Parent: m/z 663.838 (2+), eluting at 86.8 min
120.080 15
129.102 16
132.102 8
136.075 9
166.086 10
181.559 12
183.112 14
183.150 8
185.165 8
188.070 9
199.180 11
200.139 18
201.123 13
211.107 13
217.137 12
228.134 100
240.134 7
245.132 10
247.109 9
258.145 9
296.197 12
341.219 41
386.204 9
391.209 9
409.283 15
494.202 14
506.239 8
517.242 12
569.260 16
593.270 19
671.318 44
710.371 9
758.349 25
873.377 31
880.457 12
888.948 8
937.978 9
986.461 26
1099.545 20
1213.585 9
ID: INLIDSPGHVDF, 0.99
Molecular formula: C60H91N15O19; Calculated monoisotopic mass: 1325.6616 Da; Matched intensity: 58%; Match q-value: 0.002; Precursor neutral mass: 1325.661 Da; Stretches of unproven order: P7-G8, H9-D11
Annotated peaks:
ion	m/z
y1	166.086
y4	517.242
y6	671.318
y7	758.349
y8	873.377
y9	986.461
y10	1099.545
y11	1213.585
b2	228.134
b3	341.219
b2-NH3	211.107
a2	200.139
internal PGHV	391.209
internal PGHVD	506.239
imm. F	120.080

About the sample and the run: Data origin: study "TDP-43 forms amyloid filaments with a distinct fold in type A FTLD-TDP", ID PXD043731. The sample analysed here came from Homo sapiens. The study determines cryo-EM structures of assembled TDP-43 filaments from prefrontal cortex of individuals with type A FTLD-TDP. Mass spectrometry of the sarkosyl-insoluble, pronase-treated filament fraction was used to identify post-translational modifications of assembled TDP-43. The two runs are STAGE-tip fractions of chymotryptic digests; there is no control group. Sarkosyl-insoluble, pronase-treated TDP-43 filaments dissolved in HFIP, reduced, alkylated, chymotrypsin-digested, STAGE-tip fractionated; nanoLC C18 (HSS T3) on Orbitrap Eclipse, DDA HCD MS2. Peptides were generated by digestion with chymotrypsin. The instrument in this experiment was Orbitrap Eclipse; ions were fragmented by HCD.